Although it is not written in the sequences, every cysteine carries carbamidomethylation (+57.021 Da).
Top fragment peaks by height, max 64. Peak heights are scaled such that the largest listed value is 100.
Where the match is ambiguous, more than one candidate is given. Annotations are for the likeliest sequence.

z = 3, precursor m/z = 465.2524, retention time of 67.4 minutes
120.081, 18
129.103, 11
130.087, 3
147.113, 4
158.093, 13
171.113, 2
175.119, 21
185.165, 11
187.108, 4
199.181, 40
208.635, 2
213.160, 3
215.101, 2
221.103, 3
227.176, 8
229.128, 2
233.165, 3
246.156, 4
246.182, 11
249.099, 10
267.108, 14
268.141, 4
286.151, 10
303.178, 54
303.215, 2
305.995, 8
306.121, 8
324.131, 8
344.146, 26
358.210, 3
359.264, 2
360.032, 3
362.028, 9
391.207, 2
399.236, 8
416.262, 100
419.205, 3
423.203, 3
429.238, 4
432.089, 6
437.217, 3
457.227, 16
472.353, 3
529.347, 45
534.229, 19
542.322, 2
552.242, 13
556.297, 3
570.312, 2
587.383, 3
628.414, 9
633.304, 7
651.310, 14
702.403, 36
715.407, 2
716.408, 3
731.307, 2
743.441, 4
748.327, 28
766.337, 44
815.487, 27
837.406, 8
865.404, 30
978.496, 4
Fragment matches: y1 +R = 175.119 | y2 +A = 246.156 | y3 +G = 303.178 | y4 +I = 416.262 | y4²⁺ = 208.635 | y5 +I = 529.347 | y6 +V = 628.414 | y7 +D = 743.441 | b2 +EH = 267.108 | b3 +G = 324.131 | b4 +L = 437.217 | b5 +D = 552.242 | b6 +V = 651.310 | b7 +D = 766.337 | b8 +V = 865.404 | b9 +I = 978.496 | y1-NH3 = 158.093 | y2-NH3 = 229.128 | y3-NH3 = 286.151 | y4-NH3 = 399.236 | b2-H2O = 249.099 | b3-H2O = 306.121 | b4-H2O = 419.205 | b5-H2O = 534.229 | b6-H2O = 633.304 | b7-H2O = 748.327 | a8 = 837.406 | int. GL = 171.113 | int. VI-CO = 185.165 | int. DV-CO = 187.108 | int. II-CO = 199.181 | int. VI = 213.160 | int. DV = 215.101 | int. II = 227.176
Assignment: EHGLDVDVIIGAR
Match confidence: 99%
Other candidates: n/a
PTMs: none | Chemical formula: C60H100N18O20 | Calculated mass: 1392.7361 Da | Intensity explained: 71% | Protein: Ferredoxin--NADP(+) reductase subunit alpha (CD630_15360, Q18C55) | Residues: 130-142

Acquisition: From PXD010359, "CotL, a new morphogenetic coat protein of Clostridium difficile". Organism of origin: Clostridioides difficile 630. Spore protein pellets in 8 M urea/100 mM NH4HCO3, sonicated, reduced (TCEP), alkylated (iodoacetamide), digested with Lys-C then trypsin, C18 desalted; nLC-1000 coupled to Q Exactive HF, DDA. Recorded for this sample: strain: 630; material: spores; extract: total spore proteins, urea 8 M. The enzyme used for digestion was trypsin. Spectra were acquired by HCD fragmentation; the instrument was Q Exactive HF.